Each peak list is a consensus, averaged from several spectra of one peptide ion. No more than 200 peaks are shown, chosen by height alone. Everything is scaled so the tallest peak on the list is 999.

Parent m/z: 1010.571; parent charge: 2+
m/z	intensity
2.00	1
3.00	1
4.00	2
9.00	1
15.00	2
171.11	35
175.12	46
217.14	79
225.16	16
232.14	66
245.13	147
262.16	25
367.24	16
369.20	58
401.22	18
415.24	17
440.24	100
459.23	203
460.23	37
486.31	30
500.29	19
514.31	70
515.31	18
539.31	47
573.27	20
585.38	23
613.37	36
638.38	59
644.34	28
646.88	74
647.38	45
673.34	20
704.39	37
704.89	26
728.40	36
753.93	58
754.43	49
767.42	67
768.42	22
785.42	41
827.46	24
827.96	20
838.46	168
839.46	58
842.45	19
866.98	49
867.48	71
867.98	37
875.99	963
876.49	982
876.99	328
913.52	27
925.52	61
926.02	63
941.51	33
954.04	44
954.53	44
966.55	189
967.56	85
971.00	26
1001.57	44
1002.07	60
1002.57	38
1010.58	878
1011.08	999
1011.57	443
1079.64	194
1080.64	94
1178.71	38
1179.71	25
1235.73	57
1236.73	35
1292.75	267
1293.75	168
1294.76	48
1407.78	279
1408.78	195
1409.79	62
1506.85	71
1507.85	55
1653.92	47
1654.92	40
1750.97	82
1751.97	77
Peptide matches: {"IGVPFVDGGVIKAEVVAHGR": 0.99}
Molecular formula: C92H150N26O25; Monoisotopic mass: 2019.1265 Da; Intensity explained: 98%; Bond coverage: 19 of 19; Species: Escherichia coli; Order not shown by the fragments: none
Interpreted peaks: 175.12 (y1 +R) | 232.14 (y2 +G) | 369.20 (y3 +H) | 440.24 (y4 +A) | 539.31 (y5 +V) | 638.38 (y6 +V) | 767.42 (y7 +E) | 838.46 (y8 +A) | 966.55 (y9 +K) | 1079.64 (y10 +I) | 1178.71 (y11 +V) | 1235.73 (y12 +G) | 1292.75 (y13 +G) | 646.88 (y13²⁺) | 1407.78 (y14 +D) | 704.39 (y14²⁺) | 1506.85 (y15 +V) | 753.93 (y15²⁺) | 1653.92 (y16 +F) | 827.46 (y16²⁺) | 1750.97 (y17 +P) | 875.99 (y17²⁺) | 925.52 (y18²⁺ +V) | 954.04 (y19²⁺ +G) | 171.11 (b2 +IG) | 367.24 (b4 +VP) | 514.31 (b5 +F) | 613.37 (b6 +V) | 728.40 (b7 +D) | 785.42 (b8 +G) | 842.45 (b9 +G) | 941.51 (b10 +V) | 866.98 (y17-H2O²⁺) | 867.48 (y17-NH3²⁺) | 486.31 (a5) | 585.38 (a6) | 913.52 (a10) | 1001.57 (p-H2O²⁺) | 1002.07 (p-NH3²⁺) | 1010.58 (p²⁺) | 217.14 (internal PF-CO) | 245.13 (internal PF) | 401.22 (internal GVPF) | 459.23 (internal PFVD) | 573.27 (internal PFVDGG) | 460.23 (internal PFVD 13C) | 515.31 (b5 13C) | 647.38 (y13²⁺ 13C) | 704.89 (y14²⁺ 13C) | 754.43 (y15²⁺ 13C) | 768.42 (y7 13C) | 827.96 (y16²⁺ 13C) | 839.46 (y8 13C) | 867.98 (y17-NH3²⁺ 13C) | 876.49 (y17²⁺ 13C) | 876.99 (y17²⁺ 13C2) | 926.02 (y18²⁺ 13C) | 954.53 (y19²⁺ 13C) | 967.56 (y9 13C) | 1002.57 (p-NH3²⁺ 13C) | 1011.08 (p²⁺ 13C) | 1011.57 (p²⁺ 13C2) | 1080.64 (y10 13C) | 1179.71 (y11 13C) | 1236.73 (y12 13C) | 1293.75 (y13 13C) | 1294.76 (y13 13C2) | 1408.78 (y14 13C) | 1409.79 (y14 13C2) | 1507.85 (y15 13C) | 1654.92 (y16 13C) | 1751.97 (y17 13C)

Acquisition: Sample organism: Escherichia coli. Fragmentation was done with HCD.